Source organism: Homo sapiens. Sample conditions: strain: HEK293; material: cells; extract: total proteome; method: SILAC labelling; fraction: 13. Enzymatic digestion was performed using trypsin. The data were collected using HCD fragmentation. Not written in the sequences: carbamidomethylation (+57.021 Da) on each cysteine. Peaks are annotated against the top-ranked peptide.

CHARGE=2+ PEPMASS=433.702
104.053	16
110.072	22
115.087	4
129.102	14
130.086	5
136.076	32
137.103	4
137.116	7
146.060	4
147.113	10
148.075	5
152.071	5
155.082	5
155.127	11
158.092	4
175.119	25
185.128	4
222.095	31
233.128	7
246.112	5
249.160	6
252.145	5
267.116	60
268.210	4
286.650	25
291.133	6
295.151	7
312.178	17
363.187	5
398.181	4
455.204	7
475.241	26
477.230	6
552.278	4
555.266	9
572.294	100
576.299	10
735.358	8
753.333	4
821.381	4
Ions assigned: 175.119 y1 +R; 312.178 y2 +H; 475.241 y3 +Y; 572.294 y4 +P; 286.650 y4++; 735.358 y5 +Y; 158.092 y1-NH3; 295.151 y2-NH3; 555.266 y4-NH3; 267.116 a2; 398.181 int PYH; 104.053 imm(M); 110.072 imm(H); 136.076 imm(Y)
Top hit: MYPYHR, 0.99
Mods: none | Elemental formula: C40H55N11O9S | Calculated mass: 865.3905 Da | Explained intensity: 67% | Protein: YLP motif-containing protein 1 (YLPM1, P49750) | Position in protein: 1180-1185 | Precursor neutral mass: 865.389 Da | Order taken from the database: none